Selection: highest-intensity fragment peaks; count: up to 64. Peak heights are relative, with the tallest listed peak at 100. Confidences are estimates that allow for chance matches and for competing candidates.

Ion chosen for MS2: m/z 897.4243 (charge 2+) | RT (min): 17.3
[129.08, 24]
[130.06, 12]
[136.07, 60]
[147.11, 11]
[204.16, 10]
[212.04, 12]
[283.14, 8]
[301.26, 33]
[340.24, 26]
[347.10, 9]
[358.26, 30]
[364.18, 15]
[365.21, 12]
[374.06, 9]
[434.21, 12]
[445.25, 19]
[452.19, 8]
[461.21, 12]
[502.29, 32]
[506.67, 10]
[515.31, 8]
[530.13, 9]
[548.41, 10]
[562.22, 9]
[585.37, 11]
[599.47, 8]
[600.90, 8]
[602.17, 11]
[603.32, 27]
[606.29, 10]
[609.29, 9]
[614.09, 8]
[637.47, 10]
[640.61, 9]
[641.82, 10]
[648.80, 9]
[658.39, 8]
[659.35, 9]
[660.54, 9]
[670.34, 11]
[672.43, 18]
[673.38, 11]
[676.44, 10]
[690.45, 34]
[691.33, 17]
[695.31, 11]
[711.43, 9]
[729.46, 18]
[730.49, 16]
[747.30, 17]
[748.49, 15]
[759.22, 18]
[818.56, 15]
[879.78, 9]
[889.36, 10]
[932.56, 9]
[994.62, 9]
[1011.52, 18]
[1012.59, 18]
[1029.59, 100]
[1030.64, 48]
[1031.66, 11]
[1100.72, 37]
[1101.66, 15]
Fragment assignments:
m/z 129.08: y1-H2O
m/z 136.07: imm(Y)
m/z 147.11: y1
m/z 204.16: y2
m/z 283.14: y3-H2O
m/z 301.26: y3
m/z 340.24: y4-H2O
m/z 358.26: y4
m/z 364.18: a5
m/z 445.25: y5
m/z 461.21: b6-H2O
m/z 502.29: y6
m/z 515.31: y11++
m/z 585.37: y7-H2O
m/z 603.32: y7
m/z 658.39: y14++
m/z 672.43: y8-H2O
m/z 690.45: y8
m/z 691.33: y8 isotope
m/z 818.56: y9
m/z 932.56: y10
m/z 1012.59: y11-NH3
m/z 1029.59: y11
m/z 1030.64: y11 isotope
m/z 1100.72: y12
m/z 1101.66: y12 isotope
Putative IDs:
  GGYGGSSQAPNKSTGSGPGK - 99%
PTMs: none
Monoisotopic mass: 1792.8340 Da
Precursor mass error: +0.0 ppm
Cleavages seen: 13 of 19
Protein: Ubiquitin-associated protein 2 (Ubap2, Q91VX2)
Taxon: Mus musculus

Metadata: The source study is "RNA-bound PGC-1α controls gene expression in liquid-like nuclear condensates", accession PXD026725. Sample organism: Mus musculus. Proteolytic enzyme: trypsin. Low-resolution MS/MS; allow 0.5 m/z on fragment masses.